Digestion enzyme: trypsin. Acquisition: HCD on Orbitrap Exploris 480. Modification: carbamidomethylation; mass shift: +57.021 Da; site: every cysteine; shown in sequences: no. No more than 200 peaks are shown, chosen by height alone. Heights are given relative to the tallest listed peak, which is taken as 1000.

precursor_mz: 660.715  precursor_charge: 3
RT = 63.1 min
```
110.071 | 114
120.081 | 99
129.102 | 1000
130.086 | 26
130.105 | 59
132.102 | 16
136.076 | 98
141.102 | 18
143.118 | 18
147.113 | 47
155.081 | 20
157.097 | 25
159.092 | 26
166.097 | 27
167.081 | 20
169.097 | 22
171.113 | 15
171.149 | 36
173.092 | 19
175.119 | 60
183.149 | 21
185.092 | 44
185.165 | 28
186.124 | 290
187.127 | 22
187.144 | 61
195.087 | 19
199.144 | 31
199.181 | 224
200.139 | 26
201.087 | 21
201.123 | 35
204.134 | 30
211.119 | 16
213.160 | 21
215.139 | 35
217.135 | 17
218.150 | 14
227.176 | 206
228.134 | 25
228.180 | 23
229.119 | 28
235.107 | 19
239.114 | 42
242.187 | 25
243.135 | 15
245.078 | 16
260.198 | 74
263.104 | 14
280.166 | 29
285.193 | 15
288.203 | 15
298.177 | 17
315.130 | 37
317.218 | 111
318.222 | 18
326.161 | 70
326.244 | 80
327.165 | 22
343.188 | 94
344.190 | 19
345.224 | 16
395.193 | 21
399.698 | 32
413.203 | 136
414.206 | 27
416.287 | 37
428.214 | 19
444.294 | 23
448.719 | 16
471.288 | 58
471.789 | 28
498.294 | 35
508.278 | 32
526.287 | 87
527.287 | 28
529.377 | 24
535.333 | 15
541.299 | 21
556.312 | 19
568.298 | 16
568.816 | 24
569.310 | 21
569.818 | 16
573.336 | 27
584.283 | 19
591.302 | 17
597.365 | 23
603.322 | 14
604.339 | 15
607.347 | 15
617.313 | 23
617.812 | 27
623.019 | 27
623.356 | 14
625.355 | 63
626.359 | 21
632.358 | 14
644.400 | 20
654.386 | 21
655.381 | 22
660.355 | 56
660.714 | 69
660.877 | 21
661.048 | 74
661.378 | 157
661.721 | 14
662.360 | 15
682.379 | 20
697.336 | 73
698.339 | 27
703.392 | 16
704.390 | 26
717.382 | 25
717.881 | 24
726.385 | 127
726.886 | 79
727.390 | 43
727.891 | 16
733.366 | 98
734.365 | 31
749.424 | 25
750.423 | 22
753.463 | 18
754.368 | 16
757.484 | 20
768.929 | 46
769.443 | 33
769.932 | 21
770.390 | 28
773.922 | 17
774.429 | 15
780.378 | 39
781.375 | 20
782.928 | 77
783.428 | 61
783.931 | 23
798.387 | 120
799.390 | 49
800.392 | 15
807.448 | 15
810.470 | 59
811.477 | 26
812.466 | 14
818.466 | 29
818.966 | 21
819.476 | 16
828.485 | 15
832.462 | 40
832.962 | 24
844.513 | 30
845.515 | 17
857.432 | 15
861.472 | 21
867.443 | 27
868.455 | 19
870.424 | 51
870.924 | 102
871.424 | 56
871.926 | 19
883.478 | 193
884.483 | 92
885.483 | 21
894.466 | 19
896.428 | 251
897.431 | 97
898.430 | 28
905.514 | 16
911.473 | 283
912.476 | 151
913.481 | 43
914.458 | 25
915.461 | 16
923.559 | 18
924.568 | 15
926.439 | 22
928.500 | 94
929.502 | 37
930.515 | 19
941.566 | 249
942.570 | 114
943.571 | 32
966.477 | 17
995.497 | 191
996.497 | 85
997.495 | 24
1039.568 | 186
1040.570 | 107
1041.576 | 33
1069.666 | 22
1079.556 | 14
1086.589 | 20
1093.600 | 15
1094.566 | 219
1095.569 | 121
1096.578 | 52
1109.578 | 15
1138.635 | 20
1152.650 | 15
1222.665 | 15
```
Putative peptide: WRPGAETLKPSLDLVGKL
Certainty: 99%
Competing matches: nothing close
Calculated mass: 1979.1204 Da
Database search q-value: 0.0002
Neutral mass: 1979.123 Da
Residues whose order the peaks leave open: W1-R2, P3-A5
Interpreted peaks: 132.102 is y1, 159.092 is immonium W, 242.187 is y2-H2O, 260.198 is y2, 280.166 is int(PSL-H2O), 285.193 is int(VGK), 298.177 is int(PSL), 317.218 is y3, 318.222 is y3 M+1, 326.161 is b2-NH3, 327.165 is b2-NH3 M+1, 343.188 is b2, 344.190 is b2 M+1, 399.698 is b7(2+), 413.203 is int(PSLD), 414.206 is int(PSLD) M+1, 416.287 is y4, 471.288 is y9(2+), 471.789 is y9(2+) M+1, 526.287 is int(PSLDL), 527.287 is int(PSLDL) M+1, 535.333 is y10(2+), 568.298 is b5, 568.816 is b10(2+), 603.322 is b11-H2O(2+), 625.355 is int(PSLDLV), 626.359 is int(PSLDLV) M+1, 644.400 is y6, 660.714 is p(3+), 661.048 is p(3+) M+1, 661.378 is p(3+) M+2, 697.336 is b6, 698.339 is b6 M+1, 717.382 is b13-H2O(2+), 717.881 is b13-H2O(2+) M+1, 726.385 is b13(2+), 726.886 is b13(2+) M+1, 727.390 is b13(2+) M+2, 727.891 is b13(2+) M+3, 757.484 is y7, 770.390 is a7, 773.922 is b14-H2O(2+), 774.429 is b14-H2O(2+) M+1, 780.378 is b7-H2O, 781.375 is b7-H2O M+1, 782.928 is b14(2+), 783.428 is b14(2+) M+1, 783.931 is b14(2+) M+2, 798.387 is b7, 799.390 is b7 M+1, 800.392 is b7 M+2, 810.470 is y16-H2O(2+), 832.462 is b15(2+), 832.962 is b15(2+) M+1, 844.513 is y8, 845.515 is y8 M+1, 883.478 is a8, 884.483 is a8 M+1, 885.483 is a8 M+2, 911.473 is b8, 912.476 is b8 M+1, 913.481 is b8 M+2, 923.559 is y9-H2O, 924.568 is y9-H2O M+1, 941.566 is y9, 942.570 is y9 M+1, 943.571 is y9 M+2, 1039.568 is b9, 1040.570 is b9 M+1, 1041.576 is b9 M+2, 1069.666 is y10
Probably co-isolated: LIVVYCEVGLR (2+, m/z 660.87): 175.119 is y1, 227.176 is b2, 288.203 is y2, 326.244 is b3, 345.224 is y3, 444.294 is y4, 573.336 is y5, 733.366 is y6, 896.428 is y7, 995.497 is y8, 1094.566 is y9